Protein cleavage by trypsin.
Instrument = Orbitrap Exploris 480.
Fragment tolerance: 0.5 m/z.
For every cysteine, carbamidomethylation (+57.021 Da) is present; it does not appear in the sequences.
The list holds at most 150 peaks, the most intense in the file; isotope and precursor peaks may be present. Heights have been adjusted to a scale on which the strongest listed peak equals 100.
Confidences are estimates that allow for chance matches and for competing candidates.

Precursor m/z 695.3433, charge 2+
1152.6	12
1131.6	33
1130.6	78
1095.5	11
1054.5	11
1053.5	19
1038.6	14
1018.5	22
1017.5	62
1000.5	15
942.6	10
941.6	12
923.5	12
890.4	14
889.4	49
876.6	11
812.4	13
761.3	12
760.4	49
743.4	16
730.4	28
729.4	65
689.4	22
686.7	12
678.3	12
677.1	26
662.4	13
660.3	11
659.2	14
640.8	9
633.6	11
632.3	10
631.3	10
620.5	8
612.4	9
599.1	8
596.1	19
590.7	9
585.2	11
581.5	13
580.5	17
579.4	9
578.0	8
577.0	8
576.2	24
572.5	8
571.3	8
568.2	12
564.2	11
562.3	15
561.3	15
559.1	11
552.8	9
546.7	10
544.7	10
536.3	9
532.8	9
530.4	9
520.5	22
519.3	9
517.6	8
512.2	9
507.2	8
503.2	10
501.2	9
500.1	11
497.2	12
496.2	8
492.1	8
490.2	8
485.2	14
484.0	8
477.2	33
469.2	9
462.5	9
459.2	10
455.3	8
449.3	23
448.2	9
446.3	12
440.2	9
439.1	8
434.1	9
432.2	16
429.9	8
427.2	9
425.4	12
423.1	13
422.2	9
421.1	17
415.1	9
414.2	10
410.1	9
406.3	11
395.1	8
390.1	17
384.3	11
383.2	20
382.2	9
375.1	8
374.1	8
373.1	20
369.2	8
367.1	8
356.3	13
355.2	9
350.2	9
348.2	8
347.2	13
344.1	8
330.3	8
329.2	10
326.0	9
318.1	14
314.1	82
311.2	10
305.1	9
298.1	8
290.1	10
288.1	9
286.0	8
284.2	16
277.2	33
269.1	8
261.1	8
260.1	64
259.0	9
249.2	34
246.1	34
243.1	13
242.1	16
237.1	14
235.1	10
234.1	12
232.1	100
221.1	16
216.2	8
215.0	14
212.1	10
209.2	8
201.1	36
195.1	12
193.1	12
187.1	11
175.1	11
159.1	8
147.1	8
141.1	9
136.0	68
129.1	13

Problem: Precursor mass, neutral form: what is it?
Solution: Result 1388.672 Da; calc: (m/z − 1.00728) × 2.

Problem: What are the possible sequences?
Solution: CVLQEALQSDAR - 0.99

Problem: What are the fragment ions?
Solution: 175.1 y1 | 232.1 a2 | 242.1 b2-H2O | 246.1 y2 | 260.1 b2 | 344.1 y3-NH3 | 355.2 b3-H2O | 373.1 b3 | 448.2 y4 | 576.2 y5 | 577.0 y5 isotope | 689.4 y6 | 743.4 y7-NH3 | 760.4 y7 | 761.3 y7 isotope | 889.4 y8 | 890.4 y8 isotope | 1000.5 y9-NH3 | 1017.5 y9 | 1018.5 y9 isotope | 1130.6 y10 | 1131.6 y10 isotope